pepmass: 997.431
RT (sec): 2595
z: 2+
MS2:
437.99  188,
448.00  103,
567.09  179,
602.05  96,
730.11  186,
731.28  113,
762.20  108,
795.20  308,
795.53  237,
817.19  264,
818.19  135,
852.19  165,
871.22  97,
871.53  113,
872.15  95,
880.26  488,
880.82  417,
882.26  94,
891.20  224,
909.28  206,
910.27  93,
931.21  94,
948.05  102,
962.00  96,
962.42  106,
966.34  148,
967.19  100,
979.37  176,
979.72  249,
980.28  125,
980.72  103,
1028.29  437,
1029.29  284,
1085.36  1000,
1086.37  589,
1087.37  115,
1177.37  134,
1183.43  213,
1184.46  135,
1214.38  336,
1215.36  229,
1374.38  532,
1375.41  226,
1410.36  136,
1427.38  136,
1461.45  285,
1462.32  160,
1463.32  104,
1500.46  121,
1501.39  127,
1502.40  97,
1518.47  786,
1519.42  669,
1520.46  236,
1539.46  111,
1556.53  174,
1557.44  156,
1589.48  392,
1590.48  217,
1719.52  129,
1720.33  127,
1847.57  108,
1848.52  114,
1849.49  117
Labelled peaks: 437.99 (y3), 448.00 (a5), 567.09 (y4), 602.05 (b7-H2O), 730.11 (y5), 762.20 (b8-H2O), 795.20 (y14++), 817.19 (y6), 818.19 (y6 M+1), 880.26 (y16++), 891.20 (b9-H2O), 909.28 (b9), 910.27 (b9 M+1), 931.21 (y7), 962.00 (y17++), 966.34 (b10), 967.19 (b10 M+1), 1028.29 (y8), 1029.29 (y8 M+1), 1085.36 (y9), 1086.37 (y9 M+1), 1177.37 (b12), 1214.38 (y10), 1215.36 (y10 M+1), 1374.38 (y11), 1375.41 (y11 M+1), 1410.36 (b14-NH3), 1427.38 (b14), 1461.45 (y12), 1462.32 (y12 M+1), 1500.46 (y13-H2O), 1501.39 (y13-NH3), 1502.40 (y13-NH3 M+1), 1518.47 (y13), 1519.42 (y13 M+1), 1539.46 (b15-NH3), 1556.53 (b15), 1557.44 (b15 M+1), 1589.48 (y14), 1590.48 (y14 M+1), 1719.52 (b16), 1720.33 (b16 M+1), 1847.57 (b17), 1848.52 (b17 M+1)
Call: AYGLAGSC[Carbamidomethyl]EGPNSYEYQK (0.99)
Formula: C86H124N22O31S
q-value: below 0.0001
Neutral mass: 1992.847 Da

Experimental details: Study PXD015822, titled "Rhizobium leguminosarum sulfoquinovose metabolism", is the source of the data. Organism: Rhizobium cf. leguminosarum. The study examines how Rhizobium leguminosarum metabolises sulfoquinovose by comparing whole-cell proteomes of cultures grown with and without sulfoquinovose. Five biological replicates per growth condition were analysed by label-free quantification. Recorded for this sample: material: whole cell lysate; treatment: sulfoquinovose. Peptides were generated by digestion with trypsin. Instrument used: LTQ Orbitrap Elite. Fragmentation used: CID. Fragment tolerance: 0.5 m/z.